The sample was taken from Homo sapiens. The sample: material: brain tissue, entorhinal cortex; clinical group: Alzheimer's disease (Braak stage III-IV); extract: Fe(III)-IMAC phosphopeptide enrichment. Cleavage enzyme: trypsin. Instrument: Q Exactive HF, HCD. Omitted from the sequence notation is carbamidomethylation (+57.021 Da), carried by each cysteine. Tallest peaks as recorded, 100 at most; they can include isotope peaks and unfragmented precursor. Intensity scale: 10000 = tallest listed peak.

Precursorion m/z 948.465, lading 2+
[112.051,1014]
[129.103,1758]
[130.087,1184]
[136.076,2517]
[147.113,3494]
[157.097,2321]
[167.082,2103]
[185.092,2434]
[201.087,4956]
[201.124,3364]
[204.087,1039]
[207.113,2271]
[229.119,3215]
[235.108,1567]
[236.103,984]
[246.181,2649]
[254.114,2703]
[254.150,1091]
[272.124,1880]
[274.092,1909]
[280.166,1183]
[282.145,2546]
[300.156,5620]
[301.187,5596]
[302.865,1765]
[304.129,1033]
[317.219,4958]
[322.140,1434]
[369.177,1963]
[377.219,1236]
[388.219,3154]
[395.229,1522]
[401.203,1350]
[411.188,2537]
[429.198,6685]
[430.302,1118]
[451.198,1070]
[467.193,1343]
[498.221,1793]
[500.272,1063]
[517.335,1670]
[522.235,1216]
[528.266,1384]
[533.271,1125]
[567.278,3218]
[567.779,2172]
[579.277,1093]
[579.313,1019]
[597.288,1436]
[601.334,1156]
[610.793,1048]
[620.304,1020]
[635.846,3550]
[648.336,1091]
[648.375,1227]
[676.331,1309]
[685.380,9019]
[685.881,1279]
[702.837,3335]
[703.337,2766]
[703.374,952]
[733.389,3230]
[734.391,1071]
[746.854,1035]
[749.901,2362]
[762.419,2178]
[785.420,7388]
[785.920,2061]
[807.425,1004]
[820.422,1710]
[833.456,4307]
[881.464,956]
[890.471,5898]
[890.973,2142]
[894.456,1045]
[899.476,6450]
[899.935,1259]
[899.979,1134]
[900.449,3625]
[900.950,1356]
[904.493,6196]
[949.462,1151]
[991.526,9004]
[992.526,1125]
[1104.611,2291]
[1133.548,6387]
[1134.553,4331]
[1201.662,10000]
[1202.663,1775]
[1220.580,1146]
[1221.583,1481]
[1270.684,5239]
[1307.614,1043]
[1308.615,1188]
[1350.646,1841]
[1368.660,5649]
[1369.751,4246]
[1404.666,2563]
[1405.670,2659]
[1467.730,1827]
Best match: EVAEVS[Phospho]PLSAANMSIAVK [very high]
PTMs: phosphorylation on S6
Chemical formula: C78H135N20O30PS
Matched intensity: 56%
Bond coverage: 16 of 17
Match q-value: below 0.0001
Source protein: Voltage-dependent P/Q-type calcium channel subunit alpha-1A (CACNA1A, O00555)
Protein positions: 744-761
Protein's organism: Homo sapiens
Precursor neutral mass: 1894.915 Da
Stretches of unproven order: E1-V2
What each peak is: 147.113 -> y1, 246.181 -> y2, 317.219 -> y3, 430.302 -> y4, 517.335 -> y5, 648.375 -> y6, 762.419 -> y7, 833.456 -> y8, 904.493 -> y9, 991.526 -> y10, 1104.611 -> y11, 1201.662 -> y12, 601.334 -> y12^2, 1368.660 -> y13, 1467.730 -> y14, 229.119 -> b2, 300.156 -> b3, 429.198 -> b4, 528.266 -> b5, 129.103 -> y1-H2O, 130.087 -> y1-NH3, 1270.684 -> y13-H3PO4, 1350.646 -> y13-H2O, 635.846 -> y13-H3PO4^2, 1369.751 -> y14-H3PO4, 685.380 -> y14-H3PO4^2, 749.901 -> y15-H3PO4^2, 785.420 -> y16-H3PO4^2, 282.145 -> b3-H2O, 411.188 -> b4-H2O, 597.288 -> b6-H3PO4, 807.425 -> b8-H3PO4, 894.456 -> b9-H3PO4, 201.124 -> a2, 401.203 -> a4, 500.272 -> a5, 899.476 -> p-H3PO4^2, 201.087 -> internal-AE, 685.881 -> y14-H3PO4^2 13C, 785.920 -> y16-H3PO4^2 13C, 899.979 -> p-H3PO4^2 13C, 992.526 -> y10 13C, 1202.663 -> y12 13C